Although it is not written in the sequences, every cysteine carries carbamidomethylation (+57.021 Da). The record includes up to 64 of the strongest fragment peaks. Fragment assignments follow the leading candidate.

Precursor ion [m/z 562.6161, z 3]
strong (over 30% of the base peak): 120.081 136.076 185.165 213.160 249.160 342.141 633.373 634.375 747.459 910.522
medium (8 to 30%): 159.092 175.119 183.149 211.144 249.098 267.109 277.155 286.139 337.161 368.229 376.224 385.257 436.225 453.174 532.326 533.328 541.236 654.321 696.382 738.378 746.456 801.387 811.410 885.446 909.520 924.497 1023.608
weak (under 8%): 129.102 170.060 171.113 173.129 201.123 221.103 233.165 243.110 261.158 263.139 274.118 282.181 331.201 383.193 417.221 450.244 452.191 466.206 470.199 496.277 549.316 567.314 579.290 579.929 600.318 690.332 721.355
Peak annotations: Imm-F = 120.08; b2 = 171.11; int(AGN) = 243.11; int(PIA) = 282.18; b3 = 286.14; int(AQH) = 337.16; y3 = 342.14; b4 = 383.19; int(LAQH) = 450.24; y4-H2O = 452.19; y4-NH3 = 453.17; int(GNFF) = 466.21; y4 = 470.20; b5 = 496.28; y5 = 541.24; b6 = 567.31; int(PIAGNF) = 600.32; y6 = 654.32; b8-NH3 = 721.36; b8 = 738.38; y7 = 801.39; b9 = 885.45
Potential peptides:
* LGDPIAGNFFLAQHEG [99%]
Modifications: none
Chemical formula: C77H112N20O23
Precursor error: +3.3 ppm
Observed mass: 1684.826 Da
Probably co-isolated: VLYITFPIR, charge 2, m/z 561.34; its peaks: y1 = 175.12; b2 = 213.16; b3 = 376.22; y3 = 385.26; y4 = 532.33; y5 = 633.37; y6 = 746.46; y7 = 909.52

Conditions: The protease used was trypsin. Fragmentation = HCD.